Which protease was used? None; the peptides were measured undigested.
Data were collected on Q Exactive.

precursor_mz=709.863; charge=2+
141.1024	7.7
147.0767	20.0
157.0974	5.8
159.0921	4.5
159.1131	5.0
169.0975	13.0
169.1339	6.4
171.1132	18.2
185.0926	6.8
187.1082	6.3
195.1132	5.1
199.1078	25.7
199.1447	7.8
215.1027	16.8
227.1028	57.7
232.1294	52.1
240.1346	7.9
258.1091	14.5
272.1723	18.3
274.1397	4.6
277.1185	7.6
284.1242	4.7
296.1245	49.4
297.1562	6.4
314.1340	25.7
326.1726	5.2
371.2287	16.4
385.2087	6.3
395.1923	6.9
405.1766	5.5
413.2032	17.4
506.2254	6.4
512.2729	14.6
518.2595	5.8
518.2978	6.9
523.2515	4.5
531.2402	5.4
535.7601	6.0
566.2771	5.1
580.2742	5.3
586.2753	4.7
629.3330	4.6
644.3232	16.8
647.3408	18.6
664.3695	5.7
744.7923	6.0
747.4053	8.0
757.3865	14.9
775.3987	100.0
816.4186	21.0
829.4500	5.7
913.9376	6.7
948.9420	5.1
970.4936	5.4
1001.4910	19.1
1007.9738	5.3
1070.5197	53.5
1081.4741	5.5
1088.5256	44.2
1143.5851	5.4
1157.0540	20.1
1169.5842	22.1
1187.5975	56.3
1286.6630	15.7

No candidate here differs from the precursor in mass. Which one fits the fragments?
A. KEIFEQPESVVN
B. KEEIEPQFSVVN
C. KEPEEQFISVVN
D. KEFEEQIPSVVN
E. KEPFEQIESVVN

Candidate A, KEIFEQPESVVN.

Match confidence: 0.99
Fragment annotation:
159.1131  int SV-CO
169.0975  int SV-H2O
187.1082  int SV
199.1078  int PE-CO
199.1447  int VV
215.1027  y2-NH3
227.1028  int PE
232.1294  y2
240.1346  b2-H2O
258.1091  int EQ
277.1185  int FE
296.1245  int PES-H2O
314.1340  int PES
371.2287  b3
405.1766  int FEQ
413.2032  int PESV
512.2729  int PESVV
518.2595  int IFEQ
518.2978  b4
535.7601  b9-H2O²⁺
629.3330  b5-H2O
644.3232  y6
647.3408  b5
747.4053  a6
757.3865  b6-H2O
775.3987  b6
1001.4910  b8
1070.5197  b9-H2O
1088.5256  b9
1169.5842  b10-H2O
1187.5975  b10
1286.6630  b11